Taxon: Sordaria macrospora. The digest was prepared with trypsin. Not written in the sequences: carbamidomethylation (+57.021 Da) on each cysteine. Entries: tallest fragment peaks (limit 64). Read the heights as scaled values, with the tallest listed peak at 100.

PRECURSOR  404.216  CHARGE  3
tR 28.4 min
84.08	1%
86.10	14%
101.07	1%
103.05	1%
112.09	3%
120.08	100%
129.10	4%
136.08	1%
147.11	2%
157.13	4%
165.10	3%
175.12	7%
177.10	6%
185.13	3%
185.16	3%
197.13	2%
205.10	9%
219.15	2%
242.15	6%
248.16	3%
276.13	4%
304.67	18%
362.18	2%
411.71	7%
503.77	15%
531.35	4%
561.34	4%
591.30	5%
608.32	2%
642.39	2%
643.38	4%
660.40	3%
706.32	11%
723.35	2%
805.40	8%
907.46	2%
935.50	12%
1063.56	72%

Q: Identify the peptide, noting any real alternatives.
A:
* FGALVDYNRR (very strong, 99%)

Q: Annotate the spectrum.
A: 175.12 [y1] | 608.32 [y4] | 304.67 [y4²⁺] | 723.35 [y5] | 362.18 [y5²⁺] | 411.71 [y6²⁺] | 935.50 [y7] | 503.77 [y8²⁺] | 1063.56 [y9] | 205.10 [b2] | 276.13 [b3] | 591.30 [y4-NH3] | 706.32 [y5-NH3] | 805.40 [y6-NH3] | 177.10 [a2] | 157.13 [internal AL-CO] | 185.13 [internal AL] | 242.15 [internal GAL] | 86.10 [L/I immonium] | 112.09 [R-NH3 immonium] | 120.08 [F immonium] | 136.08 [Y immonium]

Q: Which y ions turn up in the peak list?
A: y1, y4, y5, y6, y7, y8 and y9.

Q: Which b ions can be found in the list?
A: b2 and b3.

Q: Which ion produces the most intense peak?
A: m/z 120.08 corresponds to F immonium, i.e. the immonium ion of phenylalanine.

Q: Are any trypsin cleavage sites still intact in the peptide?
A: No cut occurred after R9, so the count is 1.